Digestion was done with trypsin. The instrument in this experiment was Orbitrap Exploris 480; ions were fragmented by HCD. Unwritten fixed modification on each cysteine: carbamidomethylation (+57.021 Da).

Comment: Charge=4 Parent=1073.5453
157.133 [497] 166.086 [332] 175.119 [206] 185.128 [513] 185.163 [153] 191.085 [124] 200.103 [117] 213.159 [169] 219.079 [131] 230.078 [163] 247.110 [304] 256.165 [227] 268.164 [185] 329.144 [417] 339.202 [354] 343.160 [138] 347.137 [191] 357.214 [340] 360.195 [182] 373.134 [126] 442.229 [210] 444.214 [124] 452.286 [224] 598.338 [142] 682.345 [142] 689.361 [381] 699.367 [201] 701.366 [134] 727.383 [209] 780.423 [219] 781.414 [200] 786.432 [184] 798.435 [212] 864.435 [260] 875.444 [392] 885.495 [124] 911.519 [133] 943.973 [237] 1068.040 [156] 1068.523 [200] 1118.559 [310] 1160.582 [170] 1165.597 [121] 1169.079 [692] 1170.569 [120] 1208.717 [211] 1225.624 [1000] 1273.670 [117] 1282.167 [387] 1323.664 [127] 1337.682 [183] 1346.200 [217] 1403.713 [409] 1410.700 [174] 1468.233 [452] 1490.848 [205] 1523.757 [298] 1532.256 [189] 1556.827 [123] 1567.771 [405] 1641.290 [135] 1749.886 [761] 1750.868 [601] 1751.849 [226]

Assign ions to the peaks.
175.119 → y1 +R
598.338 → y4 +YFL
727.383 → y5 +E
864.435 → y6 +H
1165.597 → y9 +TSI
1323.664 → y11 +GT
1410.700 → y12 +S
1749.886 → y15 +PEL
875.444 → y15++
943.973 → y16++ +H
1068.040 → y18++ +TF
1118.559 → y19++ +T
1169.079 → y20++ +T
1225.624 → y21++ +L
1282.167 → y22++ +I
1346.200 → y23++ +Q
1403.713 → y24++ +D
1468.233 → y25++ +E
1532.256 → y26++ +Q
1567.771 → y27++ +A
1641.290 → y28++ +M[+15.9949]
185.128 → b2 +AL
256.165 → b3 +A
357.214 → b4 +T
699.367 → b7 +LND
798.435 → b8 +V
911.519 → b9 +I
1160.582 → y20-NH3++
1273.670 → y22-NH3++
1337.682 → y23-NH3++
339.202 → b4-H2O
452.286 → b5-H2O
682.345 → b7-NH3
780.423 → b8-H2O
781.414 → b8-NH3
157.133 → a2
185.163 → VI-CO internal
191.085 → M[+15.9949]A-CO internal
200.103 → AQ internal
213.159 → VI internal
219.079 → M[+15.9949]A internal
230.078 → ND internal
247.110 → VM[+15.9949] internal
329.144 → NDV internal
343.160 → LND internal
347.137 → M[+15.9949]AQ internal
360.195 → IVM[+15.9949] internal
373.134 → QED internal
442.229 → LNDV internal

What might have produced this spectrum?
* ALATLNDVIVM[+15.9949]AQEDQILTTTFHPELSGTTSIHEYFLR [almost certain, 99%]

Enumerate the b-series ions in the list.
b2, b3, b4, b7, b8 and b9.

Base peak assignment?
The ion observed at m/z 1225.624 is y21++. It represents the last 21 residues (LTTTFHPELSGTTSIHEYFLR), charge 2+.

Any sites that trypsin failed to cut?
No, none.